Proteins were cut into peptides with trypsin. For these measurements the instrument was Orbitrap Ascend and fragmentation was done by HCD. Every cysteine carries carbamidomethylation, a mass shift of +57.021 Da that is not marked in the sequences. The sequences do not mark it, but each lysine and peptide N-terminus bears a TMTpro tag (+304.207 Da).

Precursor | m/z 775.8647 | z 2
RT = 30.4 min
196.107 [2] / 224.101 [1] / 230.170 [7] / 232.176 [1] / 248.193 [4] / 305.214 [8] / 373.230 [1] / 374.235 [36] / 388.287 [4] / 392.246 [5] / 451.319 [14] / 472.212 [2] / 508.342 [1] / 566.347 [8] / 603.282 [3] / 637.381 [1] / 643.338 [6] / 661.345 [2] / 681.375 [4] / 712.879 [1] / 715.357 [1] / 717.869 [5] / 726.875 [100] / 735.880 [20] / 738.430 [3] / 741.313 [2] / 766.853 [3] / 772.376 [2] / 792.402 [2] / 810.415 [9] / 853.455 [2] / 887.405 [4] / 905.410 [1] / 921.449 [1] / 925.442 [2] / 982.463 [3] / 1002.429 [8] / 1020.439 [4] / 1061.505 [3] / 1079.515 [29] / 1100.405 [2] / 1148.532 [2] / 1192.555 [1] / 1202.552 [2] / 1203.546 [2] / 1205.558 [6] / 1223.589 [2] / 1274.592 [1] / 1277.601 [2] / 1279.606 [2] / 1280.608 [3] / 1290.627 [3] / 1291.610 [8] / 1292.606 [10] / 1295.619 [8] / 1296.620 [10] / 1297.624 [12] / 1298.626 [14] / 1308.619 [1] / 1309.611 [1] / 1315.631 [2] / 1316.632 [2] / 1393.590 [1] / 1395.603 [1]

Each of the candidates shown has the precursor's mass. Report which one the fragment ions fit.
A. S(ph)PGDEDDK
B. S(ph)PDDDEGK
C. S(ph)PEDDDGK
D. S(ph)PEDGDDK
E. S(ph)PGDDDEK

A. Count the b and y ions that match: 10 for A, 7 for B, 6 for C, 7 for D and 8 for E.

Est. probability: 99%
What each peak is:
| m/z | ion |
|---|---|
| 726.875 | prec-H3PO4 2+ |
| 1079.515 | y7 |
| 451.319 | y1 |
| 810.415 | y4 |
| 566.347 | y2 |
| 305.214 | cleaved tag |
| 1002.429 | b7-H3PO4 |
| 643.338 | b4-H3PO4 |
| 887.405 | b6-H3PO4 |
| 681.375 | y3 |
| 982.463 | y6 |
| 1061.505 | y7-H2O |
| 766.853 | prec-H2O 2+ |
| 792.402 | y4-H2O |
| 741.313 | b4 |
| 772.376 | b5-H3PO4 |
| 925.442 | y5 |
| 1100.405 | b7 |
| 472.212 | b1 |